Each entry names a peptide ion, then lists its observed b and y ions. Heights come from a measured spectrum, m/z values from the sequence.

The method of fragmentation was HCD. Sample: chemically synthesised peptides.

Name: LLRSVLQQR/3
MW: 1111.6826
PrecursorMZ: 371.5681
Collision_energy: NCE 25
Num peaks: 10
175.1190 59 y1
227.1754 12 b2
235.6579 9 b4++
303.1775 41 y2
431.2361 100 y3
443.7645 37 y7++
500.3065 94 y8++
544.3202 35 y4
569.3770 84 b5
682.4610 15 b6

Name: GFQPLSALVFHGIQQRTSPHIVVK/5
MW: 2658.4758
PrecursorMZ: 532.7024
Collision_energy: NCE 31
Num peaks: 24
147.1128 18 y1
173.1284 6 y3++
205.0972 34 b2
246.1812 18 y2
294.1799 4 y8+++
333.1557 17 b3
345.2496 7 y3
458.3337 5 y4
488.2878 30 y13+++
533.9741 28 y14+++
582.8460 100 y10++
582.9969 21 y15+++
616.0197 19 y16+++
646.8753 5 y11++
653.7144 24 y17+++
677.3934 19 y18+++
703.4174 5 y12++
706.4041 80 y19+++
731.9281 38 y13++
744.0988 29 y20+++
800.4575 22 y14++
873.9918 26 y15++
923.5259 12 y16++
980.0680 2 y17++

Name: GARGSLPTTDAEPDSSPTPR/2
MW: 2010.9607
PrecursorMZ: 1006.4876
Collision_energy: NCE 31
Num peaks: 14
175.1190 7 y1
285.1670 14 b3
470.2722 8 y4
542.3045 13 b6
644.3362 100 y6
856.4159 42 y8
956.4796 74 b10
985.4585 18 y9
1056.4956 46 y10
1156.5593 29 b12
1171.5226 7 y11
1368.6390 71 b14
1470.6707 23 y14
1727.8082 9 y17

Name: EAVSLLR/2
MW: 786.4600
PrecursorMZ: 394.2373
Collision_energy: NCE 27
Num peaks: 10
175.1190 10 y1
201.0870 10 b2
244.6632 2 y4++
288.2030 20 y2
294.1974 4 y5++
300.1554 1 b3
401.2871 22 y3
488.3191 100 y4
587.3875 28 y5
658.4246 4 y6

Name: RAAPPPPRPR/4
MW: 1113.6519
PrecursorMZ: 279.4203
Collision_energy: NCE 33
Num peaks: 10
175.1190 8 y1
228.1455 39 b2
263.1664 16 y4++
272.1717 10 y2
299.1826 100 b3
311.6928 56 y5++
360.2192 21 y6++
396.2354 3 b4
525.3256 24 y4
622.3784 26 y5

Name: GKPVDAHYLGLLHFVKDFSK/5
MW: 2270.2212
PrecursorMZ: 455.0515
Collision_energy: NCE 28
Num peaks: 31
147.1128 25 y1
186.1237 87 b2
234.1448 17 y2
290.1486 6 b8+++
336.5151 14 y8+++
374.2098 10 y9+++
381.2133 32 y3
435.7396 41 y7++
468.6064 8 y12+++
496.2402 23 y4
497.2718 14 b5
504.2691 49 y8++
519.7720 11 b10++
522.9608 7 y13+++
560.8111 27 y9++
568.3090 10 b6
568.6471 14 y14+++
576.3140 13 b11++
592.3262 28 y15+++
592.6700 30 b16+++
617.3531 7 y10++
624.3351 30 y5
630.6685 81 y16+++
631.0123 82 b17+++
645.8639 100 y11++
663.6913 65 y17+++
702.4059 71 y12++
723.4036 27 y6
783.9376 37 y13++
870.4720 30 y7
1007.5309 8 y8

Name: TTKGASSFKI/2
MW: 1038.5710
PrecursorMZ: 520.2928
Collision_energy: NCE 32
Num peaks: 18
132.1019 17 y1
203.1026 39 b2
260.1969 69 y2
331.1976 6 b3
388.2191 11 b4
407.2653 8 y3
419.2451 69 y8++
454.7455 13 b9++
459.2562 12 b5
469.7689 29 y9++
494.2973 12 y4
581.3293 13 y5
633.3203 23 b7
652.3665 11 y6
709.3879 100 y7
780.3887 46 b8
837.4828 85 y8
908.4836 13 b9

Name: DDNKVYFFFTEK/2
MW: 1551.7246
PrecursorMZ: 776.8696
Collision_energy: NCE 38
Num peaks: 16
147.1128 73 y1
231.0612 45 b2
276.1554 49 y2
345.1041 25 b3
377.2031 100 y3
473.1991 20 b4
524.2715 68 y4
572.2675 61 b5
671.3399 58 y5
735.3308 13 b6
818.4083 36 y6
882.3992 15 b7
981.4716 69 y7
1029.4677 7 b8
1080.5400 35 y8
1322.6780 4 y10

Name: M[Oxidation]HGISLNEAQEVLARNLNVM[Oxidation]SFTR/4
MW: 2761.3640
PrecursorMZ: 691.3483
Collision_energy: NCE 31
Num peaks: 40
175.1190 8 y1
271.6232 2 b5++
276.1666 4 y2
285.1016 19 b2
328.1653 3 b6++
342.1230 9 b3
378.6891 8 y6++
385.1867 18 b7++
423.2350 6 y3
435.7105 14 y7++
449.7080 76 b8++
455.2071 32 b4
485.2266 25 b9++
492.2526 1 y8++
510.2671 26 y4
542.2391 25 b5
549.2559 15 b10++
598.6490 2 y15+++
613.7772 29 b11++
622.3281 2 y16+++
627.3246 17 y10++
655.3232 34 b6
657.3025 28 y5
662.8431 48 y11++
703.3566 1 y18+++
719.3852 99 y12++
756.3709 9 y6
768.9194 85 y13++
833.4407 100 y14++
870.4138 12 y7
890.4440 12 b16++
897.4700 80 y15++
932.9885 20 y16++
946.9860 2 b17++
969.4459 25 b9
997.5098 6 y17++
1004.0074 6 b18++
1054.5312 3 y18++
1097.5044 6 b10
1226.5470 5 b11

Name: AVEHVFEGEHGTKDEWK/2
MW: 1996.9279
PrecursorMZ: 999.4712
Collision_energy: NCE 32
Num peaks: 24
171.1128 5 b2
333.1921 14 y2
437.2143 32 b4
462.2347 5 y3
536.2827 26 b5
577.2617 9 y4
683.3511 8 b6
705.3566 5 y5
781.3677 3 y13++
812.3937 7 b7
833.3788 5 b15++
849.8972 11 y14++
863.4258 9 y7
869.4152 3 b8
914.4185 5 y15++
926.4185 4 b16++
963.9527 3 y16++
998.4578 3 b9
1000.4847 100 y8
1135.5167 4 b10
1186.5487 9 y10
1315.5913 8 y11
1462.6598 25 y12
1561.7281 8 y13